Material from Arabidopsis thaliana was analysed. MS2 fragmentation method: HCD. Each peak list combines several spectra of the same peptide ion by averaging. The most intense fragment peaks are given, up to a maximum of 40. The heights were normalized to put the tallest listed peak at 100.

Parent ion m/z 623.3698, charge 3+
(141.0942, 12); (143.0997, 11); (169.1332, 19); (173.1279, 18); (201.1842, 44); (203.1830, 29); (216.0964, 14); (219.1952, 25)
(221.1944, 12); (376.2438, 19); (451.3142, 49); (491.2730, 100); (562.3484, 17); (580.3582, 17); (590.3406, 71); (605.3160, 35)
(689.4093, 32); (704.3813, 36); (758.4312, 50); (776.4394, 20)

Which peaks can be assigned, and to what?
451.3142 y1 | 580.3582 y2 | 376.2438 b1 | 491.2730 b2 | 590.3406 b3 | 689.4093 b4 | 776.4394 b5 | 758.4312 b5-18 | 562.3484 a3 | 216.0964 TN internal

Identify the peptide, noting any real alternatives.
[+304.2054]-ADVVSITNALEK[+304.2054], 0.99

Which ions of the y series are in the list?
y1 and y2.

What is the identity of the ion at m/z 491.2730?
The annotation at m/z 491.2730 is b2, which stands for the first 2 residues (AD), charge 1+.

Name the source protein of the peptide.
Alpha-soluble NSF attachment protein 1 (ASNAP1, Q9LXZ5), residues 258 to 269; it is shared, with other genes numbering 1.

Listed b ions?
b1, b2, b3, b4 and b5.